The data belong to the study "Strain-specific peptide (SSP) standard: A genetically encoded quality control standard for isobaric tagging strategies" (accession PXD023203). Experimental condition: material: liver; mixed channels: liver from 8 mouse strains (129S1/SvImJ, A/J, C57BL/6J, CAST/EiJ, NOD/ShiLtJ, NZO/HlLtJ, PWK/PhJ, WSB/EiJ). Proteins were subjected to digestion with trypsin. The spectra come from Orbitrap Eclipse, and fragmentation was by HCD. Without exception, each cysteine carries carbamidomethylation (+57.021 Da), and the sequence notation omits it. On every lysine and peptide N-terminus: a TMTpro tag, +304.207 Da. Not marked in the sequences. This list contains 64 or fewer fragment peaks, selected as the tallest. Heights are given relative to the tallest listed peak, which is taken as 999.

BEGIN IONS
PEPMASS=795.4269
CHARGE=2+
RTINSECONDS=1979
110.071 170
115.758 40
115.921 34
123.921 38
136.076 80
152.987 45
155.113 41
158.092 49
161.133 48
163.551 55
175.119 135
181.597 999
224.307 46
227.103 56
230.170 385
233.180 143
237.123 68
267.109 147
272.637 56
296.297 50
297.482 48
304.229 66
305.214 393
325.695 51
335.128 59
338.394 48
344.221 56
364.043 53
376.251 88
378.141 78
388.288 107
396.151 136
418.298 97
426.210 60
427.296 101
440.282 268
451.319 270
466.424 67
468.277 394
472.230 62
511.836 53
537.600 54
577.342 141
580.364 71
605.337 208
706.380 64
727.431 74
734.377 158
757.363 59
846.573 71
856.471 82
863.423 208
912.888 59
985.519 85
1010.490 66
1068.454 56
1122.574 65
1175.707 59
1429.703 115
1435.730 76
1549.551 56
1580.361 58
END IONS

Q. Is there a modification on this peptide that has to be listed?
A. None.

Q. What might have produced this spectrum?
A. {"YHEEFEK": "secure"}

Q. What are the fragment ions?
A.
468.28: b1
305.21: cleaved tag
451.32: y1
440.28: a1
605.34: b2
863.42: b4
110.07: H immonium
734.38: b3
577.34: a2
396.15: internal HEE
985.52: y5
856.47: y4
136.08: Y immonium
378.14: internal HEE-18
727.43: y3
580.36: y2
1010.49: b5
1122.57: y6
706.38: a3

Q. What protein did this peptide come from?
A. LIM and SH3 domain protein 1 (Lasp1, Q61792), residues 122 to 128.

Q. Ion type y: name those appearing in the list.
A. y1, y2, y3, y4, y5 and y6.

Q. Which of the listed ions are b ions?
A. b1, b2, b3, b4 and b5.